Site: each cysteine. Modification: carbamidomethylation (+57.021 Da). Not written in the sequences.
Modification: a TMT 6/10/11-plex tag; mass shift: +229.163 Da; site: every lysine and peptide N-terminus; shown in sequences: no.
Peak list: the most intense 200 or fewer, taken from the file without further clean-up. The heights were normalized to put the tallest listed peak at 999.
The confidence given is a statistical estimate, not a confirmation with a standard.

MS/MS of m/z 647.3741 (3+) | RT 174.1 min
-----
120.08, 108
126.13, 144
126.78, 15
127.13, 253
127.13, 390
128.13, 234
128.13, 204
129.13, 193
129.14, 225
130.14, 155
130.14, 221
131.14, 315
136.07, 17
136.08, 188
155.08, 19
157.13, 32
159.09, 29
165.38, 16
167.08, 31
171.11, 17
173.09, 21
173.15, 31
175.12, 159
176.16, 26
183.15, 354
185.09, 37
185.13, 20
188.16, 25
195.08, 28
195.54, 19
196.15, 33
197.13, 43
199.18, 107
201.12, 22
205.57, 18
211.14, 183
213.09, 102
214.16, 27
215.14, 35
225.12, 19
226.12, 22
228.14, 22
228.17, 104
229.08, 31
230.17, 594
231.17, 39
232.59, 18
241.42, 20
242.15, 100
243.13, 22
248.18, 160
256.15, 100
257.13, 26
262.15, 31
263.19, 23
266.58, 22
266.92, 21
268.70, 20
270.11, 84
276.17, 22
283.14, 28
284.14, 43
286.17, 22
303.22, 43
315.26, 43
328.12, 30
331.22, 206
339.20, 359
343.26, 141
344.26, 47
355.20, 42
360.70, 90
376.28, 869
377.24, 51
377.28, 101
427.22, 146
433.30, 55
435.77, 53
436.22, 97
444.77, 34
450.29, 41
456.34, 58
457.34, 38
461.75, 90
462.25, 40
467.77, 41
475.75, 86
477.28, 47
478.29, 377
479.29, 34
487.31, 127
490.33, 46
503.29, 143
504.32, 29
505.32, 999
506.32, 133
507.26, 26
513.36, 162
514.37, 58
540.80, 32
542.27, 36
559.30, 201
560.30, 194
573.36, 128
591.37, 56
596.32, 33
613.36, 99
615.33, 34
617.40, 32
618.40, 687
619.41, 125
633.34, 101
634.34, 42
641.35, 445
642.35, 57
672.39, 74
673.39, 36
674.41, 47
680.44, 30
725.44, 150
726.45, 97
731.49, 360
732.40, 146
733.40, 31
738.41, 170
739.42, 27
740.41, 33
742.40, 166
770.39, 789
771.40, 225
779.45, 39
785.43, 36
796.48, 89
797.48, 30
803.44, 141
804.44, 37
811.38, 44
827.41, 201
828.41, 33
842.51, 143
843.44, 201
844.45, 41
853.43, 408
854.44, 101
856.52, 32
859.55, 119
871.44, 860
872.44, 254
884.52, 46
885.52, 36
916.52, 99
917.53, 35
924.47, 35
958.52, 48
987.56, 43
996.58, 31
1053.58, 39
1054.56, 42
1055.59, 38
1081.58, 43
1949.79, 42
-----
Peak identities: 505.32 = y2; 376.28 = y1; 871.44 = b5; 770.39 = b4; 618.40 = y3; 230.17 = cleaved tag; 641.35 = b3; 853.43 = b5-H2O; 127.13 = reporter; 478.29 = b2; 731.49 = y4; 339.20 = int. PLQ; 183.15 = int. PL-CO; 131.14 = reporter; 872.44 = b5 13C; 127.13 = reporter; 128.13 = reporter; 129.14 = reporter; 771.40 = b4 13C; 130.14 = reporter; 331.22 = b1; 128.13 = reporter; 129.13 = reporter; 136.08 = immonium Y; 211.14 = int. PL; 742.40 = a4; 130.14 = reporter; 126.13 = reporter; 842.51 = y5-NH3; 506.32 = y2 13C; 487.31 = y2-H2O; 619.41 = y3 13C; 859.55 = y5; 120.08 = immonium F; 377.28 = y1 13C; 854.44 = b5-H2O 13C; 242.15 = int. LQ; 613.36 = a3; 642.35 = b3 13C; 1081.58 = b7; 303.22 = a1; 450.29 = a2; 231.17 = cleaved tag 13C; 1053.58 = a7; 215.14 = int. LE-CO; 479.29 = b2 13C; 214.16 = int. LQ-CO; 243.13 = int. LE; 225.12 = int. LE-H2O
ID: TFYETPLQLLEK
ID confidence: secure, 99%
Other contenders: none close
Modified residues: only the fixed ones | Chemical formula: C86[13C]8H148N16[15N]2O25 | Calculated monoisotopic mass: 1939.1072 Da | Bond coverage: 10 of 11 | Protein match: Macrophage colony-stimulating factor 1 (CSF1, P09603) | Neutral mass: 1939.100 Da

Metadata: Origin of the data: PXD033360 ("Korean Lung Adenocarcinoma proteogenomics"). Source species: Homo sapiens. Sample details: material: lung tissue; clinical group: never-smoker lung adenocarcinoma without EGFR or ALK alteration; extract: tryptic peptides, high-pH reversed-phase fraction, global proteome; fraction: 12. Protein digestion was performed with trypsin. Which instrument and fragmentation? Q Exactive and HCD.